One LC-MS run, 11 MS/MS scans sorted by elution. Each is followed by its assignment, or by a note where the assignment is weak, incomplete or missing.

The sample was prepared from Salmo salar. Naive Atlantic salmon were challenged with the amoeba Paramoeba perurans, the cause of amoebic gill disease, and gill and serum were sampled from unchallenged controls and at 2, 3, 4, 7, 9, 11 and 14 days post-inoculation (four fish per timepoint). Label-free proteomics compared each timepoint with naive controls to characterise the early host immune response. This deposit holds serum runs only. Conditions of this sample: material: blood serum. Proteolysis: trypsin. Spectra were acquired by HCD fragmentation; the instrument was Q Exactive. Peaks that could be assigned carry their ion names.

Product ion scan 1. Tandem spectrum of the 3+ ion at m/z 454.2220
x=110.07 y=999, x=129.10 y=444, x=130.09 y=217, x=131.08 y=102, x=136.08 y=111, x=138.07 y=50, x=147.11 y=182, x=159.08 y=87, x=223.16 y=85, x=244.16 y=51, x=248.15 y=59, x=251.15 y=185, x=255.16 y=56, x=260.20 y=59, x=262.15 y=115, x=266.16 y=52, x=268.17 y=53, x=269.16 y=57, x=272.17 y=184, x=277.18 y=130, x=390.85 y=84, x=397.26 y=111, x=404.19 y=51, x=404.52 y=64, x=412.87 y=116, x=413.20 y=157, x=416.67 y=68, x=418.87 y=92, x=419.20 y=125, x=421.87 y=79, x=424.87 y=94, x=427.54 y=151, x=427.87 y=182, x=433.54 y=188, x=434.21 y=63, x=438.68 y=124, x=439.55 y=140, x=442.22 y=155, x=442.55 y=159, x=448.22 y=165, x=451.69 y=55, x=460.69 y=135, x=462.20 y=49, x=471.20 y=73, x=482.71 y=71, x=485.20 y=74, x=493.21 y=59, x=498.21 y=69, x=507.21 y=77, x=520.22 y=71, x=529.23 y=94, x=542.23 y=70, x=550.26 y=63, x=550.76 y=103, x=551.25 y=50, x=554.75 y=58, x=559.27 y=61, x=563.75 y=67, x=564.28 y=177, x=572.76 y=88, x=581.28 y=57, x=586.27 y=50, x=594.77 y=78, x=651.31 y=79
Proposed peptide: unassigned

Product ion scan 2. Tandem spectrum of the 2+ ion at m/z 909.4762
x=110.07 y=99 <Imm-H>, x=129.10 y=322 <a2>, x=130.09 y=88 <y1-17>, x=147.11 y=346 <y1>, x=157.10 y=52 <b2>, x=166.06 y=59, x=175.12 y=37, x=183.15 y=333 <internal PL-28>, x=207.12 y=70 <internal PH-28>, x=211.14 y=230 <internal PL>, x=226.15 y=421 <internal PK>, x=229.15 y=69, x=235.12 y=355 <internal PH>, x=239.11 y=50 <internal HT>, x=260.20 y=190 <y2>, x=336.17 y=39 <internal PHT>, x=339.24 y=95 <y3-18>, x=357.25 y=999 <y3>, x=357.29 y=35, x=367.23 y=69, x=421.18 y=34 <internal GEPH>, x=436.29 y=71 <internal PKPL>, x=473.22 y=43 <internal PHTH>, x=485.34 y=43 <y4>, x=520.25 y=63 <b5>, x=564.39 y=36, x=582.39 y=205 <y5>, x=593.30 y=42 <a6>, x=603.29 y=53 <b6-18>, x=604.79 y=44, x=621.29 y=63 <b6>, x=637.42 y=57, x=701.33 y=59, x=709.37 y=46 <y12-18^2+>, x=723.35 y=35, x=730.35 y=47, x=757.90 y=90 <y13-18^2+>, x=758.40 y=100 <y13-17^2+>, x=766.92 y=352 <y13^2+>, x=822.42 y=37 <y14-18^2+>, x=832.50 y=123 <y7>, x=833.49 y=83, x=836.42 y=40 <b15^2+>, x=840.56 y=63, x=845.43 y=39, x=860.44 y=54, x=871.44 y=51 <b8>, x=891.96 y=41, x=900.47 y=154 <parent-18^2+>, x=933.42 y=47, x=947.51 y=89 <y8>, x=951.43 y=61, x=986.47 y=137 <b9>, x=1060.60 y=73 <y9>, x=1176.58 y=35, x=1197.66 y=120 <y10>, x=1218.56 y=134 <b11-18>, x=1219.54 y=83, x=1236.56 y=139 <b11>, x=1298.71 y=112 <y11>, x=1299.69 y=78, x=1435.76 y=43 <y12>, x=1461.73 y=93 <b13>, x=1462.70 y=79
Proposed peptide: VGEPHTHLDSYPKPLK
ID confidence: 0.75
Other candidates: none of these, probability 0.25

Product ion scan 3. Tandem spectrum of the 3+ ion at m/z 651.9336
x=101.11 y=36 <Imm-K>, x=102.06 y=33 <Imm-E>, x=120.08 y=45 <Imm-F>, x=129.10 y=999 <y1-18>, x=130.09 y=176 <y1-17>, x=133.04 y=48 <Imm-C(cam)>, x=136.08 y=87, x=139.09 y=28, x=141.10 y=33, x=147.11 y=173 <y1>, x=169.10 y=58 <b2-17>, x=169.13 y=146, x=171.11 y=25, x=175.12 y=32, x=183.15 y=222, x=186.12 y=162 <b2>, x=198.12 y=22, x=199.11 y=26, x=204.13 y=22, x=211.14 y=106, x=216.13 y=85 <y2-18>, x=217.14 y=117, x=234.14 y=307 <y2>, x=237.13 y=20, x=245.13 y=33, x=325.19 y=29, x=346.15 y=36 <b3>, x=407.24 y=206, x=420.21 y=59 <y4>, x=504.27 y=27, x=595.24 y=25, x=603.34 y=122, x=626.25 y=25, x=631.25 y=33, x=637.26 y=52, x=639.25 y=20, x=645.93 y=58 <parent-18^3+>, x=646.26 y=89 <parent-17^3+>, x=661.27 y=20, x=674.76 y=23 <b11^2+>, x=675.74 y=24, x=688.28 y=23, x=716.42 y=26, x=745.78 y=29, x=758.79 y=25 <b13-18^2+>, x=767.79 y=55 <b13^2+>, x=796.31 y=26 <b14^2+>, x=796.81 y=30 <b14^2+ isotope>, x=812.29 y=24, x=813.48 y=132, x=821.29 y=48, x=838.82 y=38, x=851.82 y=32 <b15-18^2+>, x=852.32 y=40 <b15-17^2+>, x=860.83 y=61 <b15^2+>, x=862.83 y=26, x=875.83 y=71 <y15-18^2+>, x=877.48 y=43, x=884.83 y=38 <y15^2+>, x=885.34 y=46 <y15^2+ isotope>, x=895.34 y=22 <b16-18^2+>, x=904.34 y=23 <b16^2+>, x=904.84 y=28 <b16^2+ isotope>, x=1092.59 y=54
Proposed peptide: GKC[Carbamidomethyl]DTWTINSFADGESK + a calcium ion in place of two protons (+37.947 Da) (site open)
ID confidence: 0.40
Other candidates: none of these, probability 0.60

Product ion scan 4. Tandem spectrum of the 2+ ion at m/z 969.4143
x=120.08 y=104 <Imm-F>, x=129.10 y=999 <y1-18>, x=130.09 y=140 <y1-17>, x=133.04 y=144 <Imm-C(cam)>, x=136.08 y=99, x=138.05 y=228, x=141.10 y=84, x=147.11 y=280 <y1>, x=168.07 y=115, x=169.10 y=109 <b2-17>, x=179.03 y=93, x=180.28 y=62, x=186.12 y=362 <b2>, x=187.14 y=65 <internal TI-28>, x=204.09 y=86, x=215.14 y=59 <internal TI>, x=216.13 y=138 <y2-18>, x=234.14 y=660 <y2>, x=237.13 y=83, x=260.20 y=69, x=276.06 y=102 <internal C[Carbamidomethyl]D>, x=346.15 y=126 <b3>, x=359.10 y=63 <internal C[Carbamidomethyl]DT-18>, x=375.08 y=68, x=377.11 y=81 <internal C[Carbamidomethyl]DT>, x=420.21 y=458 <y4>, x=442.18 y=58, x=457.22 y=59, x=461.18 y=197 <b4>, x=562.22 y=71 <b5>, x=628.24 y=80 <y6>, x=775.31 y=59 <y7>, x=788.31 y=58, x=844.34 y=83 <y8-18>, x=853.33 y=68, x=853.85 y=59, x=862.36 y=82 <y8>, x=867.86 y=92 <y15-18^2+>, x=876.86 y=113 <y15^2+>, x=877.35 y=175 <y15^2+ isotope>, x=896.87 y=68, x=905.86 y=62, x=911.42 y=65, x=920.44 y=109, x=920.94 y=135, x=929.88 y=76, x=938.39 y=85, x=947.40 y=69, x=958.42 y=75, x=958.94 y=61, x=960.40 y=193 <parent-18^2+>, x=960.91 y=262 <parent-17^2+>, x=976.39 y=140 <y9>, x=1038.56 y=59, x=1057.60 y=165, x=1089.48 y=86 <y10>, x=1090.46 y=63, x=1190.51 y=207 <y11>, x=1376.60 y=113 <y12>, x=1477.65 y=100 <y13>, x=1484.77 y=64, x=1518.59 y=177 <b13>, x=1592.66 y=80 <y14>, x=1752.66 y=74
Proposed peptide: GKC[Carbamidomethyl]DTWTINSFADGESK + a sodium ion in place of a proton (+21.982 Da) (site open)
ID confidence: 0.90

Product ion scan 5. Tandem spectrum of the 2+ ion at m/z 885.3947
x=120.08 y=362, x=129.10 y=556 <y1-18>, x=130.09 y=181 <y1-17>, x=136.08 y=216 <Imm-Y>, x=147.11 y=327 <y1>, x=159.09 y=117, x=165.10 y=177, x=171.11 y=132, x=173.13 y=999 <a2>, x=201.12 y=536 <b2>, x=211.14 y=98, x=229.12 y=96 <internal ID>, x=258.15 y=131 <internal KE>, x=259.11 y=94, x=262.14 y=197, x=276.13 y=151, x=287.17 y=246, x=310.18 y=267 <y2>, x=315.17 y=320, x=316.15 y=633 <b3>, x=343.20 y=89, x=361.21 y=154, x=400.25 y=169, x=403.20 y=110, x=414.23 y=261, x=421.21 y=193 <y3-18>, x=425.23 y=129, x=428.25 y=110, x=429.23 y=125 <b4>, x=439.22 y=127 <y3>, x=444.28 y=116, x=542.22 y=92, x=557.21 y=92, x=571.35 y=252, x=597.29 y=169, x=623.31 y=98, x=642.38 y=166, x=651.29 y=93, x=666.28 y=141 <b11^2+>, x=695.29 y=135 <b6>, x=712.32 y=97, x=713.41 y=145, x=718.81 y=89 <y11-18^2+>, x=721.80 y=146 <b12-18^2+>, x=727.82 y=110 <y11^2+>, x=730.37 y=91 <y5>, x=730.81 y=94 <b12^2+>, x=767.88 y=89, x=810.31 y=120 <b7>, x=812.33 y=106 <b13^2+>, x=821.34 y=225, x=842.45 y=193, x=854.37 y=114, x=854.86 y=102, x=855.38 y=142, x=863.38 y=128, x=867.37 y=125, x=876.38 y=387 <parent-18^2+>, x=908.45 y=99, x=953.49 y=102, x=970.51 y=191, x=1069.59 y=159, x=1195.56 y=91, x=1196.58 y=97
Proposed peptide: SIDLLDDTEYKEYK with a calcium ion in place of two protons (+37.947 Da); the site is not settled
ID confidence: 0.90

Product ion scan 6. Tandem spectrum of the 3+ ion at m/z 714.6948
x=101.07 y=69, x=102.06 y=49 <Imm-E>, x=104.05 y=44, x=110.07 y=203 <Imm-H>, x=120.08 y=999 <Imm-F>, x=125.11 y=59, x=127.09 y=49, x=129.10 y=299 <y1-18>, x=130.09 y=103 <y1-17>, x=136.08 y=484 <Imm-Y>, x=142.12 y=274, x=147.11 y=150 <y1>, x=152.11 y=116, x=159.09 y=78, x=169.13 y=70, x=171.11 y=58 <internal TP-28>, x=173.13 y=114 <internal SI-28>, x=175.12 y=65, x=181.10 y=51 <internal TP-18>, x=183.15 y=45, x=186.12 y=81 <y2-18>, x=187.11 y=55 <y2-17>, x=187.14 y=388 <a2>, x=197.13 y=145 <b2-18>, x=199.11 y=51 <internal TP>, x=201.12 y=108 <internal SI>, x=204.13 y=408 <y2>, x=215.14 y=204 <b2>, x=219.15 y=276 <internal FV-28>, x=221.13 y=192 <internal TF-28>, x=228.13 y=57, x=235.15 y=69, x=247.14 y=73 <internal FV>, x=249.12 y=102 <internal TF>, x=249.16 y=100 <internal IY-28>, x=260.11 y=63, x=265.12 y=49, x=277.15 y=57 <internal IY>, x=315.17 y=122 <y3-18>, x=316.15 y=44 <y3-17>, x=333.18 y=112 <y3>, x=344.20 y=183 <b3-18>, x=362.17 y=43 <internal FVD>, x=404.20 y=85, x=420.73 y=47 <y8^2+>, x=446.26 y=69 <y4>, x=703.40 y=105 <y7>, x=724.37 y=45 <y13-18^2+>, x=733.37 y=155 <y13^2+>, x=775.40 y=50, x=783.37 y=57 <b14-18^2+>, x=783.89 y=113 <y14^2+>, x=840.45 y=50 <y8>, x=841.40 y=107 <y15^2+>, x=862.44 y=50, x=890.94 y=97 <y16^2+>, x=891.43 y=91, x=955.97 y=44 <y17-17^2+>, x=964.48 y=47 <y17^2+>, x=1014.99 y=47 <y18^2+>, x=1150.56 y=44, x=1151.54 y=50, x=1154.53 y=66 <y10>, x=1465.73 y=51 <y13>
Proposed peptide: LTFVDTPTIYEHGSIIEGK plus a sodium ion in place of a proton (+21.982 Da), site not determined
ID confidence: 0.90
Protein's organism: Salmo salar

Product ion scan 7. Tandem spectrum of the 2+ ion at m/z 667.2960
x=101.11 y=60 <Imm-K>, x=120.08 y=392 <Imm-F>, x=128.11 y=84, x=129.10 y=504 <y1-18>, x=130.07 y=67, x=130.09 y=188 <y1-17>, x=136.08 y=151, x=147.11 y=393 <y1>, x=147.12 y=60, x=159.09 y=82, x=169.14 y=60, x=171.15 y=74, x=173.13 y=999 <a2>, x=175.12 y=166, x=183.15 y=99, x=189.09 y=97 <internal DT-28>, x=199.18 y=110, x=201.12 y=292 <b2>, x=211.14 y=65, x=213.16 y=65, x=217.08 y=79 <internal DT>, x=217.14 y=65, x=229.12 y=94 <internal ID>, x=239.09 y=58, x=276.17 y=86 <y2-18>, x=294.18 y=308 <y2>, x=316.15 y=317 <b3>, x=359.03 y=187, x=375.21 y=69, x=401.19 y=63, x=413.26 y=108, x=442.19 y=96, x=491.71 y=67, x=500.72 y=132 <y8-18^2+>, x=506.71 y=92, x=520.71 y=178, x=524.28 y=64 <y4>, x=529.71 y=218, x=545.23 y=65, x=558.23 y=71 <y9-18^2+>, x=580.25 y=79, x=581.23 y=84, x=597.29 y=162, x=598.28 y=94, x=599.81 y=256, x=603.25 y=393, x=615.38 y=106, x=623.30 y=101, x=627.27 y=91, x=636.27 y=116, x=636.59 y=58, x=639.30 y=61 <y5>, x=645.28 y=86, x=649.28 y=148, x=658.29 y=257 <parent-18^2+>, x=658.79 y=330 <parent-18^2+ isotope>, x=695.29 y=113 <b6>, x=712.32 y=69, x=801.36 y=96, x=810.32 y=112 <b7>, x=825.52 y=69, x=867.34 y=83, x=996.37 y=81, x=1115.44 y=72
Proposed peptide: SIDLLDDTEFK + a calcium ion in place of two protons (+37.947 Da) (site open)
ID confidence: 0.90
Protein's organism: Salmo salar

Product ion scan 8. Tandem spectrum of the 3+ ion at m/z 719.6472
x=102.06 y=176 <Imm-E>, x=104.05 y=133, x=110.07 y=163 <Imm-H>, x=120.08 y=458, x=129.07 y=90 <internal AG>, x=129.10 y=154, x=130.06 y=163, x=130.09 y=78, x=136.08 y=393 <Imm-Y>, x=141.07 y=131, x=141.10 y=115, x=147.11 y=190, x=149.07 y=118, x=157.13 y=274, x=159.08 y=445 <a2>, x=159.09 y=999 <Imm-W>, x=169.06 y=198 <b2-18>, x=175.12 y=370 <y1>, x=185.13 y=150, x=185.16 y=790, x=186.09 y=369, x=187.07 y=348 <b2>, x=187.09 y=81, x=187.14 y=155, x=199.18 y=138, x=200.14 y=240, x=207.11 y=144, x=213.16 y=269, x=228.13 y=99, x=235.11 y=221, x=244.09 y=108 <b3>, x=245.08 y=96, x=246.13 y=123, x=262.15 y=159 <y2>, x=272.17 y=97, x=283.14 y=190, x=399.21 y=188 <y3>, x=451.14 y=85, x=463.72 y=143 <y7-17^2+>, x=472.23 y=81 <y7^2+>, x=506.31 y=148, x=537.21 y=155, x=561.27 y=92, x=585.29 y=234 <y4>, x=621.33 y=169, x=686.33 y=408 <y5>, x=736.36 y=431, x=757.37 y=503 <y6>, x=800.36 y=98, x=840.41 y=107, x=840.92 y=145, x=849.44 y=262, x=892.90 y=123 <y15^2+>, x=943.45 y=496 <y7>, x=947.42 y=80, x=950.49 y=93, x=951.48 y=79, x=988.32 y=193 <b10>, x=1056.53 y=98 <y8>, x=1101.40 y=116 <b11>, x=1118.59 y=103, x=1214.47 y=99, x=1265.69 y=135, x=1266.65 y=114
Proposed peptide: DAGESGYDNGIIWATWHSR plus a sodium ion in place of a proton (+21.982 Da), site not determined
ID confidence: 0.90

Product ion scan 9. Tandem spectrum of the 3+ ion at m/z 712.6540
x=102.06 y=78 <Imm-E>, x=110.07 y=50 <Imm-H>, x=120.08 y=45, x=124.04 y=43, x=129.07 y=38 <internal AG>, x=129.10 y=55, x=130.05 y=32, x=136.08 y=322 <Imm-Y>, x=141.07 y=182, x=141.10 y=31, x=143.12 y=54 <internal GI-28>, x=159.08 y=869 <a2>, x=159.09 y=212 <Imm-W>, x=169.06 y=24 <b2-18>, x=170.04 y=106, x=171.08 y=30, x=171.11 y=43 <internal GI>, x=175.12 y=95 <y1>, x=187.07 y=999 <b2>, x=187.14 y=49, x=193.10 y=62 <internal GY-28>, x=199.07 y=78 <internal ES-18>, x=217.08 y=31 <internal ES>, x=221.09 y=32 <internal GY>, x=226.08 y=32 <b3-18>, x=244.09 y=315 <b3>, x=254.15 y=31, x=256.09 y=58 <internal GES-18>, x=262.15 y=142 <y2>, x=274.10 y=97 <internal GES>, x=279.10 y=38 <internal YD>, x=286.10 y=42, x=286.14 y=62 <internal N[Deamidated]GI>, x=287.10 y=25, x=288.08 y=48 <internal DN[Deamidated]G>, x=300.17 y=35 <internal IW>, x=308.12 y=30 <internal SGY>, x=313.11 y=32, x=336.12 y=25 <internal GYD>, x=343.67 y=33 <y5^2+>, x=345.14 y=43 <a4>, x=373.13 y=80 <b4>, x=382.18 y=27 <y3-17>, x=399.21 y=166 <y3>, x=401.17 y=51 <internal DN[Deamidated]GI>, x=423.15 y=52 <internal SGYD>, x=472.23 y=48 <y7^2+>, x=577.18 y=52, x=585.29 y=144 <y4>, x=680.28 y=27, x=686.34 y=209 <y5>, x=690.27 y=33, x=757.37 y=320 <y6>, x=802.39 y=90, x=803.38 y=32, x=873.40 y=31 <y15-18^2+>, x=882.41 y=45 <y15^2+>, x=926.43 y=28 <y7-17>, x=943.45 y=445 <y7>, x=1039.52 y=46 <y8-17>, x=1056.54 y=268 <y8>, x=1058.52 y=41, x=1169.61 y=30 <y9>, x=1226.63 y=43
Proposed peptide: DAGESGYDN[Deamidated]GIIWATWHSR
ID confidence: 0.90
Calculated mass: 2134.9344 Da | Precursor mass error: +2.7 ppm

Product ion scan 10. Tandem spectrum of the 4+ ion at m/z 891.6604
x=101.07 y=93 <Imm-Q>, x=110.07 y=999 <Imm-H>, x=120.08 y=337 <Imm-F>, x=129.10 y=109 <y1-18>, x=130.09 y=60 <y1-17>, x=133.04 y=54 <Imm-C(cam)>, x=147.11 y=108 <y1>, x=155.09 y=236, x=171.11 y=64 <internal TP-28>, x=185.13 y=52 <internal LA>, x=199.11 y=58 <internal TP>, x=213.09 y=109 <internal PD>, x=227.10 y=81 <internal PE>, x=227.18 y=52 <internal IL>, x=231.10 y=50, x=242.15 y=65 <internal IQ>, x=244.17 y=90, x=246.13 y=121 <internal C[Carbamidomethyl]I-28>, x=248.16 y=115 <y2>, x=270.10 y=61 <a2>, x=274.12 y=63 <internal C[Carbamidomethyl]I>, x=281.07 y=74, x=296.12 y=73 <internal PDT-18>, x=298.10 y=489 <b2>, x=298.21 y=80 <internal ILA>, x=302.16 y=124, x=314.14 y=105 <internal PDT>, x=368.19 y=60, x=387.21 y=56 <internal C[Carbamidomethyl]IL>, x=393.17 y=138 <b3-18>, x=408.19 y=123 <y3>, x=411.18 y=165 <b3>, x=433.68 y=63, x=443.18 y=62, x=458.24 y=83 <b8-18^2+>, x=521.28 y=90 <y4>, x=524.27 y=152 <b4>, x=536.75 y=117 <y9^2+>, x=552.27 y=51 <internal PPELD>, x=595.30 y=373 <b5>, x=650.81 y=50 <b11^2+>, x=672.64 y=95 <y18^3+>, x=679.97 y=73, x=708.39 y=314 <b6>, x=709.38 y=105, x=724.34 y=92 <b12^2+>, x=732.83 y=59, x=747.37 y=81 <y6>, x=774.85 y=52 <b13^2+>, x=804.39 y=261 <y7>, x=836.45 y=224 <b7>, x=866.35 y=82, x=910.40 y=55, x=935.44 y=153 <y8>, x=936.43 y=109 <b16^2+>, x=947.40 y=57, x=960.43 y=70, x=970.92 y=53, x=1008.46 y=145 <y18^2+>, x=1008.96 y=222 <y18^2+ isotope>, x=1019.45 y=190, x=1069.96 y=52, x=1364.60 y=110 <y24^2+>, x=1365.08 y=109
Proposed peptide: HC[Carbamidomethyl]ILAIQPDTEFTPPELDASSFHMGPELC[Carbamidomethyl]TK with a sodium ion in place of a proton (+21.982 Da); the site is not settled
ID confidence: 0.90

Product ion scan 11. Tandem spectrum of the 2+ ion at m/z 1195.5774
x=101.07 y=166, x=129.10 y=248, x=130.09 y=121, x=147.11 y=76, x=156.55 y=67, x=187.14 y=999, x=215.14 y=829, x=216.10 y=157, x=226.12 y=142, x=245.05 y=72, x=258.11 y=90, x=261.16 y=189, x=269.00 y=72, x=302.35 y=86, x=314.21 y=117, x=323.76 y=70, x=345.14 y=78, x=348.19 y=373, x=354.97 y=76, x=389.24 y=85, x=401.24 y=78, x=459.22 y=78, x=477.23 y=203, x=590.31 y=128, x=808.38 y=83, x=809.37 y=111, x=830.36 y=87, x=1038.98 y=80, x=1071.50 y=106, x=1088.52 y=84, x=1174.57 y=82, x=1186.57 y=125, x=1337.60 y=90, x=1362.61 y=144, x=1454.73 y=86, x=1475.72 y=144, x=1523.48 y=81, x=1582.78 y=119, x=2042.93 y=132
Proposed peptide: no peptide assigned